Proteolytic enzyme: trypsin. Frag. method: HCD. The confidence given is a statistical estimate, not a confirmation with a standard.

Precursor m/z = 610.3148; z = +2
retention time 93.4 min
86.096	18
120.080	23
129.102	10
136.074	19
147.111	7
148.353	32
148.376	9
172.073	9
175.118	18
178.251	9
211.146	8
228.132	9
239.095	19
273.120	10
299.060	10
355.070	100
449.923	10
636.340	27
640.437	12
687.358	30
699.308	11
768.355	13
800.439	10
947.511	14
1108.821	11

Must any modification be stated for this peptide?
No reportable modification.

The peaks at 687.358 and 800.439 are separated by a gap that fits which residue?
That is a gap of 113.081, so it matches leucine or isoleucine (L/I) (residue mass 113.084).

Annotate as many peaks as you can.
y(5) (687.358), F immonium (120.080), L/I immonium (86.096), y(1) (175.118), y(7) (947.511), y(6) (800.439), b(3) (273.120), b(2) (172.073)

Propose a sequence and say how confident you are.
GNTFIHVFER - 99%

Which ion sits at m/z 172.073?
The annotation at m/z 172.073 is b(2), which stands for the first 2 residues (GN), charge 1+.

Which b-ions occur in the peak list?
b2 and b3.